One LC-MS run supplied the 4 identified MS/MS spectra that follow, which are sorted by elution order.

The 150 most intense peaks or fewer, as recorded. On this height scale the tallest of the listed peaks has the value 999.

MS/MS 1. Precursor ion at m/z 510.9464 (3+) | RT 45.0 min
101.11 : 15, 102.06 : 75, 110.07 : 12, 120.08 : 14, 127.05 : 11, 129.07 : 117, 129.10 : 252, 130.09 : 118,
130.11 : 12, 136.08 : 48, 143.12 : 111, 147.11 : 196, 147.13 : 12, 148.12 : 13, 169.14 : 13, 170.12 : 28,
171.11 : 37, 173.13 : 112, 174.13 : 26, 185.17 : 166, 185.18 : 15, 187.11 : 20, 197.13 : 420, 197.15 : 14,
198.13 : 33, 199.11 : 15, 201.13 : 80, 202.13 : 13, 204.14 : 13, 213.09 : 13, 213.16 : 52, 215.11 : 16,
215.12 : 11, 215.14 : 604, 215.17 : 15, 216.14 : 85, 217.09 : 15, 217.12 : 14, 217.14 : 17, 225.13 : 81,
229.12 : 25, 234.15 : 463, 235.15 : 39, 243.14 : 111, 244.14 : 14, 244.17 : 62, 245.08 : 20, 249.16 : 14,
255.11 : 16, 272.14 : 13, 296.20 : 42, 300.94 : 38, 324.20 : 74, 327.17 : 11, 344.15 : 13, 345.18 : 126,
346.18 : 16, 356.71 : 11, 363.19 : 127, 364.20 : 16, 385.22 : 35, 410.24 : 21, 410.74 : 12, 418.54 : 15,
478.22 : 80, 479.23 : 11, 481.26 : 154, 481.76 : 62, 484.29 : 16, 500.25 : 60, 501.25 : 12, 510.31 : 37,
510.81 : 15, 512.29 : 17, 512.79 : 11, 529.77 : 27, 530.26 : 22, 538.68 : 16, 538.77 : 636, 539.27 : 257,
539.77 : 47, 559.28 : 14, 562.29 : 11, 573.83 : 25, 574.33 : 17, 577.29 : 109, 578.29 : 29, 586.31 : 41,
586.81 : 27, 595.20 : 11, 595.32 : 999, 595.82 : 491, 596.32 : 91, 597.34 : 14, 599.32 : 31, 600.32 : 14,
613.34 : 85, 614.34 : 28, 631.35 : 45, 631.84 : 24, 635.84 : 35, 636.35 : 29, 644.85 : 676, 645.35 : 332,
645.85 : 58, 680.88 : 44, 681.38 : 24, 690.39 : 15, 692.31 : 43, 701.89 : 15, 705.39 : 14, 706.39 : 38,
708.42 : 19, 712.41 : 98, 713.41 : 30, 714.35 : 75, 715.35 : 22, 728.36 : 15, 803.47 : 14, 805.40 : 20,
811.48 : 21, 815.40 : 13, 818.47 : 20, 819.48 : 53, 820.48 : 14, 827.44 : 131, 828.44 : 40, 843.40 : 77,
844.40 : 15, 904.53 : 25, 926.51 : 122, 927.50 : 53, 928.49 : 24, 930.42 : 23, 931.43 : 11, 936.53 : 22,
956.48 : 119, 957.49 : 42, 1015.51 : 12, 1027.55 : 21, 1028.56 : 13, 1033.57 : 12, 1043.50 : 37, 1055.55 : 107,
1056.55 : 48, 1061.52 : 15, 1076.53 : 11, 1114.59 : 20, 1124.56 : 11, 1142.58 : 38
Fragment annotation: immonium K (101.11), a1 (102.06), y1-H2O (129.10), y1-NH3 (130.09), y1-H2O isotope (130.11), y1 (147.11), y1 isotope (148.12), internal IV-CO (185.17), internal DV-CO (187.11), internal ID-CO (201.13), internal ID-CO isotope (202.13), internal IV (213.16), internal DV (215.11), a2 (215.14), y2-H2O (216.14), internal ES (217.09), y2-NH3 (217.12), y2-H2O isotope (217.14), b2-H2O (225.13), internal ID (229.12), y2 (234.15), y2 isotope (235.15), b2 (243.14), internal DR-CO (244.14), internal DE (245.08), internal DR (272.14), b3-H2O (324.20), internal VDE (344.15), y3-H2O (345.18), y3-H2O isotope (346.18), y3 (363.19), y3 isotope (364.20), internal IDR (385.22), y4 (478.22), y4 isotope (479.23), y8++ (481.26), y8++ isotope (481.76), internal VIDR (484.29), internal DRLD (500.25), internal DRLD isotope (501.25), y9-H2O++ (529.77), y9-H2O++ isotope (530.26), y9++ (538.77), y9++ isotope (539.27), y9++ 2nd isotope (539.77), y5-H2O (559.28), y5 (577.29), y5 isotope (578.29), y10-H2O++ (586.31), y10-H2O++ isotope (586.81), y10++ (595.32), y10++ isotope (595.82), y10++ 2nd isotope (596.32), y11-H2O++ (635.84), y11-H2O++ isotope (636.35), y11++ (644.85), y11++ isotope (645.35), y11++ 2nd isotope (645.85), y6 (692.31), b6-H2O (708.42), y7 (805.40), b8-H2O (936.53), y9 (1076.53)
Assignment: EIVIDRLDVDESK (confidence 99%)
Protein: Acyl carrier protein (acpA, A0A1D2KVW7) | Precursor neutral mass: 1529.817 Da | Stretches of unproven order: E1-I2

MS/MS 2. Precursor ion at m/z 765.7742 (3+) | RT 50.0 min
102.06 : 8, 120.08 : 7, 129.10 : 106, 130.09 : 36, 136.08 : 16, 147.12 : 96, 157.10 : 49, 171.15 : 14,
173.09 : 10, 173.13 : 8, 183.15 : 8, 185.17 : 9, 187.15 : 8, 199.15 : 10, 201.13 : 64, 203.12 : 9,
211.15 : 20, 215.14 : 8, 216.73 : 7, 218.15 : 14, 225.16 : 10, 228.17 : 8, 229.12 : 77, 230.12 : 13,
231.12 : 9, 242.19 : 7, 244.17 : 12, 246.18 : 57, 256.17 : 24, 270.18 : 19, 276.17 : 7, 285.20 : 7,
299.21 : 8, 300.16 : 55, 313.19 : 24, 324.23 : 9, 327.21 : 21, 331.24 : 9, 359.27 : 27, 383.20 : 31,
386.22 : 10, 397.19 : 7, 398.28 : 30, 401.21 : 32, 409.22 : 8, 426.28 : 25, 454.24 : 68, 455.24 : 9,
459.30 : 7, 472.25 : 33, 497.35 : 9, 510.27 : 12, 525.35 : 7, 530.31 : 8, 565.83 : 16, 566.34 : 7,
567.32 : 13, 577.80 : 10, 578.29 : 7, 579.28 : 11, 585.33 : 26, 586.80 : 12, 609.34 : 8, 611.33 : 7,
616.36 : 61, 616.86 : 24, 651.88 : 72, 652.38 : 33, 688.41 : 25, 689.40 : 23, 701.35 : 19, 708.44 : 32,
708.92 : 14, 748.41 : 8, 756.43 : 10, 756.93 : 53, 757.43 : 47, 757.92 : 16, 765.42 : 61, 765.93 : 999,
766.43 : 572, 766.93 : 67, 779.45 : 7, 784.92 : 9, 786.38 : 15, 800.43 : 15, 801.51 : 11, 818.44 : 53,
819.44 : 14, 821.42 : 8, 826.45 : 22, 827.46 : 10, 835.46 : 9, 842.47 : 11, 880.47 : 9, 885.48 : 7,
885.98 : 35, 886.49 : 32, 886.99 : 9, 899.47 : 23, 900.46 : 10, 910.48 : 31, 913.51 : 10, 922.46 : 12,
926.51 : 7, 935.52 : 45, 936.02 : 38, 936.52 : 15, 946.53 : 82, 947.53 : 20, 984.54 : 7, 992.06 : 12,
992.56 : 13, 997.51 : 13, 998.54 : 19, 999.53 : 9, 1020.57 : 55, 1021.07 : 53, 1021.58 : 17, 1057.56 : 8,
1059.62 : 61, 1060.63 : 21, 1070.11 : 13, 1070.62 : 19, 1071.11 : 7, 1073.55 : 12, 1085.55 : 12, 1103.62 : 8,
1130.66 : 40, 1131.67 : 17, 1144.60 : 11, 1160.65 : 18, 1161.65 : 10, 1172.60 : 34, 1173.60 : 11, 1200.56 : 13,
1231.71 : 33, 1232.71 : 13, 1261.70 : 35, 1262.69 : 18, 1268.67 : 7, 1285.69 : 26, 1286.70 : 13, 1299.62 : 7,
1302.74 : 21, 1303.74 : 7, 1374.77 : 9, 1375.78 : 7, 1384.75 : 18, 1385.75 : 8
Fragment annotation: a2 (129.10), y1-NH3 (130.09), y1 (147.12), b2 (157.10), y2-NH3 (201.13), y2 (218.15), a3 (228.17), b3 (256.17), internal VGL (270.18), a4 (285.20), b4 (313.19), y3 (331.24), internal TTGH (397.19), a5 (398.28), b5 (426.28), y4 (459.30), b6 (525.35), b14-H2O++ (616.36), b14-H2O++ isotope (616.86), y6 (688.41), y17-H2O++ (826.45), y17++ (835.46), y18++ (885.98), y18++ isotope (886.49), y18++ 2nd isotope (886.99), y19-H2O++ (926.51), y19++ (935.52), y19++ isotope (936.02), y19++ 2nd isotope (936.52), y20++ (992.06), y20++ isotope (992.56), y21++ (1020.57), y21++ isotope (1021.07), y21++ 2nd isotope (1021.58), y22++ (1070.11), y22++ isotope (1070.62), y11 (1103.62), y12 (1160.65), y12 isotope (1161.65), b14-H2O (1231.71), b14-H2O isotope (1232.71), y13 (1261.70), y13 isotope (1262.69), y14 (1374.77), y14 isotope (1375.78)
Assignment: GVVGLVTTGHITGGGSTLTQQLAK (confidence 99%)
Precursor neutral mass: 2294.301 Da | Stretches of unproven order: G1-V2, T8-H10, G14-L18, T19-Q20
Probably mixed in: DLATALKENSELVK/2 at m/z 765.94, with b2 (229.12), y2 (246.18), b3 (300.16), y3 (359.27), b4 (401.21), b5 (472.25), b6 (585.33), y7 (818.44), b8 (842.47), y8 (946.53), y9 (1059.62), y10 (1130.66), b11 (1172.60), b12 (1285.69), b13 (1384.75)

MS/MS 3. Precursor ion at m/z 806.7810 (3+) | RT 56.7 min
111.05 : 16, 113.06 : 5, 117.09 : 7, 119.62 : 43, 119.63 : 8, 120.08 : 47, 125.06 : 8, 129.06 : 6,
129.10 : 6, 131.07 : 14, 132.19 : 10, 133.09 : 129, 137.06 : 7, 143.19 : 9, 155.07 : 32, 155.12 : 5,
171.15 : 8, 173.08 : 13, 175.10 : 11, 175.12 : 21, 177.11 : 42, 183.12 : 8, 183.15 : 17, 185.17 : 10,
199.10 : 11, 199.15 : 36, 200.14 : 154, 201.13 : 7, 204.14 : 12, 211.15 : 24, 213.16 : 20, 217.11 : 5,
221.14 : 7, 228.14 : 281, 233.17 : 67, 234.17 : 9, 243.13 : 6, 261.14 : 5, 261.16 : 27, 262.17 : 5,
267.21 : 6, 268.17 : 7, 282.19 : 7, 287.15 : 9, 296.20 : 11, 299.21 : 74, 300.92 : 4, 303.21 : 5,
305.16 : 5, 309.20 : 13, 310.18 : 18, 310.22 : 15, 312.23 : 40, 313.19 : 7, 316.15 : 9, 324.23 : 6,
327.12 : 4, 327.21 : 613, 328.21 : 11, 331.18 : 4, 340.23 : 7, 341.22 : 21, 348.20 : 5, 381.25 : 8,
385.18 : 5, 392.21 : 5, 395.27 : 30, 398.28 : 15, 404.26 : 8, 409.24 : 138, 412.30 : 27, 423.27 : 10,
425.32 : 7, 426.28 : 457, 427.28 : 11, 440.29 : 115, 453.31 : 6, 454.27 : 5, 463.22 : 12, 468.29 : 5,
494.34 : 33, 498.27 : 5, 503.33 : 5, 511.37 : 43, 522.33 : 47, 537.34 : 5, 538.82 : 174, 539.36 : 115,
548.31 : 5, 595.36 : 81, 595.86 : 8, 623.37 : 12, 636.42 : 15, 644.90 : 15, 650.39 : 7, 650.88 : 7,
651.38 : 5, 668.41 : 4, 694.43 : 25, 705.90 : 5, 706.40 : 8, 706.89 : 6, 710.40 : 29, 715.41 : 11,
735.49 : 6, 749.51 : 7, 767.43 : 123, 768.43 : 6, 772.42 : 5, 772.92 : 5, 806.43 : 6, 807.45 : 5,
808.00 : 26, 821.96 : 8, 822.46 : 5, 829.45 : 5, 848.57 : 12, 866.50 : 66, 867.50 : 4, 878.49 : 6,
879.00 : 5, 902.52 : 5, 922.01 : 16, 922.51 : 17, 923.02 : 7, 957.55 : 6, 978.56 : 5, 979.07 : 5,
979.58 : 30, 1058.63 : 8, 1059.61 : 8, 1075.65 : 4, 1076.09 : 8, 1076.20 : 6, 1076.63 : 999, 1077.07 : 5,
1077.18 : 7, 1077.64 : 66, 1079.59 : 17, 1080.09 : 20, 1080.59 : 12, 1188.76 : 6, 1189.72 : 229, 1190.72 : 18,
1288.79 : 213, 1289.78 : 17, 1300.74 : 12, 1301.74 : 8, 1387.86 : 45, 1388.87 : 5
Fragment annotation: immonium F (120.08), y1-H2O (129.10), y2 (204.14), a2 (233.17), a2 isotope (234.17), b2 (261.16), b2 isotope (262.17), y3 (303.21), b3 (348.20), y4 (404.26), b4 (463.22), y5 (503.33), y12++ (650.88), y12++ isotope (651.38), y13-H2O++ (705.90), y13-NH3++ (706.40), y13-NH3++ isotope (706.89), y7 (715.41), y14++ (772.42), y14++ isotope (772.92), y15++ (821.96), y15++ isotope (822.46), y8 (829.45), y16++ (878.49), y16++ isotope (879.00), y17++ (922.01), y17++ isotope (922.51), y17++ 2nd isotope (923.02), y9 (957.55), y18++ (978.56), y18++ isotope (979.07), y20++ (1079.59), y20++ isotope (1080.09), y20++ 2nd isotope (1080.59), y12 (1300.74), y12 isotope (1301.74)
Assignment: FLSDISLVDQPFVKNPDVTVGK (confidence 90%)
Protein: Elongation factor Ts (tsf, A0A1D2K631) | Precursor neutral mass: 2417.321 Da | Stretches of unproven order: F1-L2, D9-Q10, P11-V13, P16-D17, G21-K22

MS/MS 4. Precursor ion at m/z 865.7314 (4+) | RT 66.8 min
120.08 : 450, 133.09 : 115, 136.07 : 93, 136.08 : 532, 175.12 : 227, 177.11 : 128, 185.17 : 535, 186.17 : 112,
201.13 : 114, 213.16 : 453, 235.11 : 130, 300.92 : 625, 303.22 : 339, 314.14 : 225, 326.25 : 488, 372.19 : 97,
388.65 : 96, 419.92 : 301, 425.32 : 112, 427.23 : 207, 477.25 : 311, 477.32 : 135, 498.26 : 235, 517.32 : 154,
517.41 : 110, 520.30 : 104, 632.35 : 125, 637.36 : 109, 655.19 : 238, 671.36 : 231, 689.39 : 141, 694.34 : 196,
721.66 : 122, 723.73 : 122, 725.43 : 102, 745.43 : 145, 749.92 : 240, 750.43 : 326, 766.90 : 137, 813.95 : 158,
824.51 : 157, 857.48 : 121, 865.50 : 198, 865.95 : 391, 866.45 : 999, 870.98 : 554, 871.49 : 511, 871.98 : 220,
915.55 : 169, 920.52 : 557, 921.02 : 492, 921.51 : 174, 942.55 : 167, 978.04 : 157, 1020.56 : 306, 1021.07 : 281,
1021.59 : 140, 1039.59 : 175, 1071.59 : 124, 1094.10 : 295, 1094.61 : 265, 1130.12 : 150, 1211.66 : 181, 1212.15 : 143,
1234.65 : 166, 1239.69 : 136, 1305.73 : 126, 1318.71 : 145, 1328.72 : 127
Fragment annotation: immonium F (120.08), immonium Y (136.08), y1 (175.12), a2 (185.17), a2 isotope (186.17), b2 (213.16), internal AY (235.11), y2 (303.22), b3 (326.25), b4 (425.32), y4 (517.32), y5 (632.35), b8 (725.43), y6 (745.43), y14++ (749.92), y14++ isotope (750.43), y15++ (813.95), b9 (824.51), y16++ (870.98), y16++ isotope (871.49), y16++ 2nd isotope (871.98), y8 (915.55), y17++ (920.52), y17++ isotope (921.02), y19++ (1020.56), y19++ isotope (1021.07), b12-H2O (1021.59), b12 (1039.59), y20++ (1094.10), y20++ isotope (1094.61), y25++ (1318.71), y12 (1328.72)
Assignment: VILVGDGAVGSAYAFSLVNQGIGNELGIIDVDKR (confidence 90%)
Protein: L-lactate dehydrogenase (ldh, A0A2X0QQL6) | Precursor neutral mass: 3458.896 Da | Stretches of unproven order: V1-I2, G5-A8, G10-A12, Y13-A14, S16-L17, G21-I22, G23-L26, G27-I28, V31-D32

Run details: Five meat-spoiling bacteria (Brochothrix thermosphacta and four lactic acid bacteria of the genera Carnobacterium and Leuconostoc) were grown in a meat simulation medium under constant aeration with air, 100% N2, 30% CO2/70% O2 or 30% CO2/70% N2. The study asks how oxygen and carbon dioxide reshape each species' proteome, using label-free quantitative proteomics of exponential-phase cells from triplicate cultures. The sample: material: bacterial cells; medium: meat simulation medium; time: exponential growth phase. Proteins were digested with trypsin. Instrument: Q Exactive HF-X; fragmentation: HCD.